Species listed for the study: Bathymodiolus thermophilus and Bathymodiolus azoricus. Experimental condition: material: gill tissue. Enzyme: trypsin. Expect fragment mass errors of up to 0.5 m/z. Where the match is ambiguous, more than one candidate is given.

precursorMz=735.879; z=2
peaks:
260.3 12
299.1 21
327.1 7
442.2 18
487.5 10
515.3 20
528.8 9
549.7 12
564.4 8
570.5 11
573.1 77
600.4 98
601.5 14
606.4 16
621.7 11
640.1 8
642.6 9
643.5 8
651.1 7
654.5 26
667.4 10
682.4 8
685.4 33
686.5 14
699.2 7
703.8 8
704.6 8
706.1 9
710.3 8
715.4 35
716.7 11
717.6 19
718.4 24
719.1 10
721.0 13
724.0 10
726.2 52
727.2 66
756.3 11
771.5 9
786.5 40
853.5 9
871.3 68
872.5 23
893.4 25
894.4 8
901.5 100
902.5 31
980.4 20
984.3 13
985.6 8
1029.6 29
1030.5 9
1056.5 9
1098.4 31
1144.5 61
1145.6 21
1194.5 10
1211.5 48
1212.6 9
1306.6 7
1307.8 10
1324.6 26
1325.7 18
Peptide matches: {"YYDKDADLNIIK": "almost certain, 99%"}
Calculated monoisotopic mass: 1469.7402 Da | Explained intensity: 74% | Bonds covered: 11 of 11 | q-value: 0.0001 | Precursor neutral mass: 1469.743 Da | Order not shown by the fragments: none
Ion assignments:
260.3 → y2
299.1 → a2
327.1 → b2
442.2 → b3
515.3 → y9++
549.7 → b9++
573.1 → y10++
600.4 → y5
601.5 → y5 isotope
606.4 → b10++
654.5 → y11++
685.4 → b5
686.5 → b5 isotope
715.4 → y6
727.2 → parent-H2O++
756.3 → b6
786.5 → y7
871.3 → b7
872.5 → b7 isotope
901.5 → y8
902.5 → y8 isotope
984.3 → b8
1029.6 → y9
1030.5 → y9 isotope
1098.4 → b9
1144.5 → y10
1145.6 → y10 isotope
1194.5 → b10-NH3
1211.5 → b10
1212.6 → b10 isotope
1306.6 → b11-H2O
1307.8 → y11
1324.6 → b11
1325.7 → b11 isotope